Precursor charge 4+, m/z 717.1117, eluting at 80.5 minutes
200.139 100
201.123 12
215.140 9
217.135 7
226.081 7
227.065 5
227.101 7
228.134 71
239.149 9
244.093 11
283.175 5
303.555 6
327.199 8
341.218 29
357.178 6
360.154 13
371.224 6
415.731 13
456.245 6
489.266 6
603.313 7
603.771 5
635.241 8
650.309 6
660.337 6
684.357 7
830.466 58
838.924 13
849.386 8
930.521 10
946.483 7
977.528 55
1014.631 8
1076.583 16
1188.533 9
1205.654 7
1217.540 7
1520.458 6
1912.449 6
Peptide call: NIIPFDQM(ox)TIEDLNEVFPETKLDK (confidence 90%)
Elemental formula: C128H201N29O43S | Explained intensity: 75% | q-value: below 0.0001 | Protein match: ATP synthase peripheral stalk subunit d, mitochondrial (ATP5PD, P13620) | Organism: Bos taurus | Observed mass: 2864.418 Da | Stretches of unproven order: N1-I2, P4-I10, E11-L13, P18-K24
Assigned peaks:
200.139 a2+
215.140 int TI
227.101 int PE
228.134 b2+
244.093 int DQ
341.218 b3+
357.178 int LNE
360.154 int PFD
415.731 y7++
456.245 int LNEV
489.266 y8++
603.313 y10++
660.337 y11++
684.357 int PETKLD
830.466 y7+
838.924 y14++
977.528 y8+
1076.583 y9+
1205.654 y10+

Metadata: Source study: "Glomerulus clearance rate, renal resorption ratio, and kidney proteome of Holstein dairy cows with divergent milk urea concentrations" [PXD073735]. Biological source: Bos taurus. The sample: strain: German Holstein; material: kidney cortex and medulla; medium: total mixed ration, 15% crude protein. Enzyme used for proteolysis: trypsin. The peptides were measured on Q Exactive HF.